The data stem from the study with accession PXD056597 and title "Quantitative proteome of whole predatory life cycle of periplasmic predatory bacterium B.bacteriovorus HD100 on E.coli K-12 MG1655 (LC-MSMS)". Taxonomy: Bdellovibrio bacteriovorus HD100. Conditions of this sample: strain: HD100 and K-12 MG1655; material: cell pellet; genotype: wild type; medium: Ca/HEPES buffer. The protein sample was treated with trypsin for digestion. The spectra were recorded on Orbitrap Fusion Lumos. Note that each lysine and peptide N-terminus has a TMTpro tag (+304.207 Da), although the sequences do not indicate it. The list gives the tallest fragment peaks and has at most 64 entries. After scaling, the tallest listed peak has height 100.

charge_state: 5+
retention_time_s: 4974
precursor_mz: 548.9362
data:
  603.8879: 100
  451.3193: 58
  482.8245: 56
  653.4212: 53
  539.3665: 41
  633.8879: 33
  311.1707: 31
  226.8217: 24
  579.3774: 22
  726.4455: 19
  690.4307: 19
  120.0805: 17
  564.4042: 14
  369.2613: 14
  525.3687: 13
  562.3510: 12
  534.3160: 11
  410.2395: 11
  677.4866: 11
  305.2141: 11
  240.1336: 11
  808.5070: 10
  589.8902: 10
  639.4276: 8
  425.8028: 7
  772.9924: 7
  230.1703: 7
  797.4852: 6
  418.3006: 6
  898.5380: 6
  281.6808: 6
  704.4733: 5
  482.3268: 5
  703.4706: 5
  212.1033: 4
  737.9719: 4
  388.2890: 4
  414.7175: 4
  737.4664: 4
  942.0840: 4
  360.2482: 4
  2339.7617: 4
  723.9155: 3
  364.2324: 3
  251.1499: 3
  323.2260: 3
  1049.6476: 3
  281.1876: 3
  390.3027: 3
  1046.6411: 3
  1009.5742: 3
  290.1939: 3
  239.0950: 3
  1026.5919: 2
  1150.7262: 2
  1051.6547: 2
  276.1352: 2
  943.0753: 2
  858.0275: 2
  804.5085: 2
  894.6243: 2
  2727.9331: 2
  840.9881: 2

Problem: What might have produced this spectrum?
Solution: {"KLNIEVPAAAVQTAFQK": "99%"}

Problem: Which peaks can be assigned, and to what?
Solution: 603.8879: b5^2; 451.3193: y1; 482.8245: b3^2; 653.4212: b6^2; 539.3665: b4^2; 311.1707: PAAA internal; 579.3774: y2; 726.4455: y3; 120.0805: imm. F; 369.2613: b1^2; 562.3510: y2-17; 410.2395: PAAAV internal; 305.2141: tag ion; 240.1336: PAA internal; 808.5070: b10^2; 425.8028: b2^2; 772.9924: b9^2; 797.4852: y4; 898.5380: y5; 281.6808: y2-17^2; 737.9719: b8^2 iso1; 737.4664: b8^2; 290.1939: y2^2; 1026.5919: y6; 276.1352: FQ internal

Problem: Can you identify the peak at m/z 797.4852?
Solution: The peak at m/z 797.4852 is the ion y4, which here means the last 4 residues (AFQK), charge 1+.

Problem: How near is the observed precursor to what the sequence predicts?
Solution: The deviation from the calculated m/z of 548.9367 is -0.8 ppm.

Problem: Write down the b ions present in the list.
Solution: b1, b2, b3, b4, b5, b6, b8, b9 and b10.

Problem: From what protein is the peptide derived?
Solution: Trigger factor (tig, Q6MH01), residues 14 to 30.